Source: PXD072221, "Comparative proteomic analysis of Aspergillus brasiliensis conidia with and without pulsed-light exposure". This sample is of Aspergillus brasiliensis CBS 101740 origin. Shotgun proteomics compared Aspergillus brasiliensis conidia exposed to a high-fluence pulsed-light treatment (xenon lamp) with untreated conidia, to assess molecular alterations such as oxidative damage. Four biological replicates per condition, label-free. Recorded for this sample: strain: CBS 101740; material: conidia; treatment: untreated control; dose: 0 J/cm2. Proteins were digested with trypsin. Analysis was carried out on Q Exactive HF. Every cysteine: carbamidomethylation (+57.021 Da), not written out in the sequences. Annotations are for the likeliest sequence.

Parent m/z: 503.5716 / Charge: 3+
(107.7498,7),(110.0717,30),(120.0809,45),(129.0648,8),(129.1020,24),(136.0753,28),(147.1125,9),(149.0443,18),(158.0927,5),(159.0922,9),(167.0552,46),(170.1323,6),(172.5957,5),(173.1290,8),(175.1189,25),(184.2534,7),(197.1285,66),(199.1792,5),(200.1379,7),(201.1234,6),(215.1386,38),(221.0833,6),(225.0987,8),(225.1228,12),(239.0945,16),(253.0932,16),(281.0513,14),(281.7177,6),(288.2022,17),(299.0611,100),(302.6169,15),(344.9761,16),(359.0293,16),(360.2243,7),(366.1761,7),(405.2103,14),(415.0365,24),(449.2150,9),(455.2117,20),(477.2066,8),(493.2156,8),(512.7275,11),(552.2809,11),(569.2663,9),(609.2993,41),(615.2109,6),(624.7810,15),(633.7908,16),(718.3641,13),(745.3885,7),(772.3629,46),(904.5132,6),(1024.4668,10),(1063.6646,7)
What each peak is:
  772.3629 y6
  120.0809 imm(F)
  609.2993 y5
  215.1386 a2
  110.0717 imm(H)
  136.0753 imm(Y)
  175.1189 y1
  455.2117 y7(2+)
  253.0932 int DH
  633.7908 y10(2+)
  624.7810 y10-H2O(2+)
  405.2103 y3
  225.1228 b2-H2O
  552.2809 y4
  512.7275 y8(2+)
  569.2663 y9(2+)
  225.0987 int DH-CO
  366.1761 int LDH
  158.0927 y1-NH3
Interpretation: ELELDHYGFTER
Confidence: confident, 99%
Competing matches: none
Theoretical neutral mass: 1507.6943 Da
Precursor mass error: -0.9 ppm
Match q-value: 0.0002
Protein's organism: Aspergillus brasiliensis
Residues the ladder does not order: E1-L2, T10-E11